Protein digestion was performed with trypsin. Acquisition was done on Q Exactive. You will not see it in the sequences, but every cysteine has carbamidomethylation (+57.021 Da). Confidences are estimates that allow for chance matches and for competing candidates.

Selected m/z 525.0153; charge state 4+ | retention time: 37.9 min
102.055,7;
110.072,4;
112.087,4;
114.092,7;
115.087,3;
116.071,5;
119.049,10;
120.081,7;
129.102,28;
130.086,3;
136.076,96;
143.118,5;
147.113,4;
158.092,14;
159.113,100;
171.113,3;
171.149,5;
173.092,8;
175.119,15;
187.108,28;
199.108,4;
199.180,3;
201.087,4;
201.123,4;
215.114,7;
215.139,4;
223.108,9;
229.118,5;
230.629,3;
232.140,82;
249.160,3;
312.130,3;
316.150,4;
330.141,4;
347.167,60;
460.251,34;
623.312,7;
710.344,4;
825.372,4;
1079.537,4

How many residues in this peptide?
18 residues.

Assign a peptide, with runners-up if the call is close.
{"SVEDKTEKELLDSYIDGR": 0.99}

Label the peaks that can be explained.
102.06 imm. E; 112.09 imm. R-NH3; 136.08 imm. Y; 158.09 y(1)-NH3; 159.11 a(2); 175.12 y(1); 187.11 b(2); 201.12 int VE-CO; 215.11 y(2)-NH3; 229.12 int VE; 230.63 y(4)++; 232.14 y(2); 316.15 b(3); 330.14 y(3)-NH3; 347.17 y(3); 460.25 y(4); 623.31 y(5); 710.34 y(6); 825.37 y(7)

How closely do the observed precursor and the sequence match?
Theory gives m/z 525.0141; the error is then +2.3 ppm.

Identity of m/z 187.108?
Ion b(2) is the peak at m/z 187.108: the first 2 residues (SV), charge 1+.

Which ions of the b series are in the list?
b2 and b3.